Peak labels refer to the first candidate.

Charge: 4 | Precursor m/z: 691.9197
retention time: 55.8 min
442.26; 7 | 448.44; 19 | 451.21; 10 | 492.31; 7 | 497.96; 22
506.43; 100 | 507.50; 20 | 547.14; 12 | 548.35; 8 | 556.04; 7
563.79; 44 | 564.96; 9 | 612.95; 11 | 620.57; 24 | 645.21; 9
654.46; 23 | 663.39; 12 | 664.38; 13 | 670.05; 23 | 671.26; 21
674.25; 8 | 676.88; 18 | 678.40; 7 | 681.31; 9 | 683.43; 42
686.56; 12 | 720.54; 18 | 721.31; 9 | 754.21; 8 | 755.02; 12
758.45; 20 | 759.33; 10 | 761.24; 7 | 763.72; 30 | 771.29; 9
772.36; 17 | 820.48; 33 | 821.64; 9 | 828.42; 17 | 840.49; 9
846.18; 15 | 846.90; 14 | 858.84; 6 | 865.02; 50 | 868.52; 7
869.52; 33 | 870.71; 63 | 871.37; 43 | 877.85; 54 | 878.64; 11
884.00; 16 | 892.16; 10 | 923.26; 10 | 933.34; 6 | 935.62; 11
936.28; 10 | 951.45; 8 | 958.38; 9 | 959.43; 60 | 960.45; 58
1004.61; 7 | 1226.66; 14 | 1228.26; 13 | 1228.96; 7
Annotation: 442.26 y2++, 448.44 b5++, 451.21 y1, 506.43 y3++, 556.04 b7++, 563.79 y4++, 612.95 b8++, 620.57 y5++, 654.46 b9-H2O++, 663.39 b9++, 670.05 y12+++, 720.54 y7++, 758.45 b4, 759.33 b4 iso1, 763.72 b11++, 771.29 y8++, 772.36 b15+++, 828.42 y9++, 868.52 b13-H2O++, 877.85 b13++, 892.16 y10++, 935.62 y11++
Matches:
  (tmtpro)-VQLLHSQNTSLIN(deam)QK(tmtpro)K(tmtpro) (95%)
Elemental formula: C104[13C]21H213N27[15N]6O35 | Monoisotopic mass: 2763.6428 Da | Precursor mass error: +2.5 ppm | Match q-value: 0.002

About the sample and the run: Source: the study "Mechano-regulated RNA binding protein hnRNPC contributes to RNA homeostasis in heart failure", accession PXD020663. The sample was prepared from Homo sapiens. Proteins were cut into peptides with trypsin. Acquisition: CID on Orbitrap Fusion Lumos. Fragments were measured at unit resolution, so match them within 0.5 m/z.